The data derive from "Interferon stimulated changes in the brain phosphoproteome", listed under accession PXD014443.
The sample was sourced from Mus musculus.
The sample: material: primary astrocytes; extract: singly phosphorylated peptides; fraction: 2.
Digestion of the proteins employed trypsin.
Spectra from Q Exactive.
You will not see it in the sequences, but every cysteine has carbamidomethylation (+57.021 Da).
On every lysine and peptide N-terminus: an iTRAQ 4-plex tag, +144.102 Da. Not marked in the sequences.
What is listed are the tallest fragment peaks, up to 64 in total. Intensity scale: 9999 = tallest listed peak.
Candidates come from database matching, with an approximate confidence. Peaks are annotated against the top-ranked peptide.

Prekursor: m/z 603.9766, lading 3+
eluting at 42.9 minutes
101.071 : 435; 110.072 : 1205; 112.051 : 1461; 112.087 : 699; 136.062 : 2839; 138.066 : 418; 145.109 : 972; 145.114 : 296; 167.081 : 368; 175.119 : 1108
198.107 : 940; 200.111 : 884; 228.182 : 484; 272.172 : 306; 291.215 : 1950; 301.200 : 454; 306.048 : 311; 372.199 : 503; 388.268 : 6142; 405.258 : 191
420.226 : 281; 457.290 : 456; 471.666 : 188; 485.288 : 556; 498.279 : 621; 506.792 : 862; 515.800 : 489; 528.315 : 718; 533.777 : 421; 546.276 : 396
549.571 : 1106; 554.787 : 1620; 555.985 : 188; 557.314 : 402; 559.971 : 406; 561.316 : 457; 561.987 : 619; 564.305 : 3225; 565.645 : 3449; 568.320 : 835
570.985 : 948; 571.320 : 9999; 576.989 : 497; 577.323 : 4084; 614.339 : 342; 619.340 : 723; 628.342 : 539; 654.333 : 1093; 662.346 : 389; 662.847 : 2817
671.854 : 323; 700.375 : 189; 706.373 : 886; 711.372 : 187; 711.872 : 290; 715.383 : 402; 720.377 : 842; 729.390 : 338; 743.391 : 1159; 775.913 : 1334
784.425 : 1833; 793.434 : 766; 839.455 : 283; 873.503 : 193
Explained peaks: [(291.215, "y1 +K"), (388.268, "y2 +P"), (743.391, "b6"), (372.199, "b6^2"), (506.792, "b8^2 +LR"), (564.305, "b9^2 +D"), (457.290, "y3-H3PO4"), (700.375, "y5-H3PO4"), (485.288, "y7-H3PO4^2"), (706.373, "y12-H3PO4^2"), (839.455, "b7-NH3"), (420.226, "b7-NH3^2"), (498.279, "b8-NH3^2"), (662.847, "b11-H3PO4^2"), (711.372, "b12-H3PO4^2"), (571.320, "p-H3PO4^3"), (101.071, "immonium Q"), (112.087, "immonium R-NH3"), (145.109, "cleaved tag"), (711.872, "b12-H3PO4^2 13C")]
Best candidate: RSSPGNLRDQS(ph)PK (prob. 99%)
Elemental formula: C66[13C]6H125N24[15N]2O26P; Precursor error: -3.2 ppm; Backbone bonds with an ion: 5 of 12; From protein: Phostensin (Ppp1r18, Q8BQ30); Protein positions: 124-136; Species: Mus musculus